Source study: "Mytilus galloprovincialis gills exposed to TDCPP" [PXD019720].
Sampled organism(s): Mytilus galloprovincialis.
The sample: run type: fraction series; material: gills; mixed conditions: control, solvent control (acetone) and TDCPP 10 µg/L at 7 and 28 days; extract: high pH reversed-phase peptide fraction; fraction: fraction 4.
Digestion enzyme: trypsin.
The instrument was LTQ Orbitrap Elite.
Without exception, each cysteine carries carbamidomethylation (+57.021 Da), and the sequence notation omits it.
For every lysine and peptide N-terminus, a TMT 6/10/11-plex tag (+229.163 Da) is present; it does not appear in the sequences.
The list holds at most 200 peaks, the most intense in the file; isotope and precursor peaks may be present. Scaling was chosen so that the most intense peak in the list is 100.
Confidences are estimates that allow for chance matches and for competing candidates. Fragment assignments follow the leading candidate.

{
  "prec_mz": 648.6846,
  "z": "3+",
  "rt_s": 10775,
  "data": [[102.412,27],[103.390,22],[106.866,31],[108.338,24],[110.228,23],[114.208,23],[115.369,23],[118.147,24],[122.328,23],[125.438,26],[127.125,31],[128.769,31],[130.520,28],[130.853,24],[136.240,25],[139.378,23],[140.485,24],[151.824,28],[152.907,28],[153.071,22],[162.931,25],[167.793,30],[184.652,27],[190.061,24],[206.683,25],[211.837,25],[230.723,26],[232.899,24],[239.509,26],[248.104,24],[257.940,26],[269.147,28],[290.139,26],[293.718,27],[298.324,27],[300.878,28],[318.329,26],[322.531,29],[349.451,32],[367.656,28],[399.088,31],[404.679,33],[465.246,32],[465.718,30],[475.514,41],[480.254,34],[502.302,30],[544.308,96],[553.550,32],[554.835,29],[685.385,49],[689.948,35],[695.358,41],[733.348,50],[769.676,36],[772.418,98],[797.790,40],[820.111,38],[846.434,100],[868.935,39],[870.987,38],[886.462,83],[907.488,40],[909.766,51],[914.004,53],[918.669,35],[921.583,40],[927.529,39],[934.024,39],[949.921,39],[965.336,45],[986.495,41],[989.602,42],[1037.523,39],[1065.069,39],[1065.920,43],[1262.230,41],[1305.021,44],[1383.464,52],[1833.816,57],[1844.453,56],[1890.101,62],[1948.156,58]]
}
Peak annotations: 733.348: y6 | 846.434: y7 | 544.308: b3 | 772.418: b5 | 886.462: b6 | 127.125: reporter
Candidate: GWALDNVILDNEVTR (confidence 0.90)
Modifications: only the fixed ones
Calculated mass: 1943.0315 Da
Precursor mass error: +0.2 ppm
Matched intensity: 15%
From protein: Dynein heavy chain, axonemal (MGAL_10B085544, A0A8B6FT09)
Precursor neutral mass: 1943.032 Da
Stretches of unproven order: G1-A3, L4-D5, V7-I8, D10-R15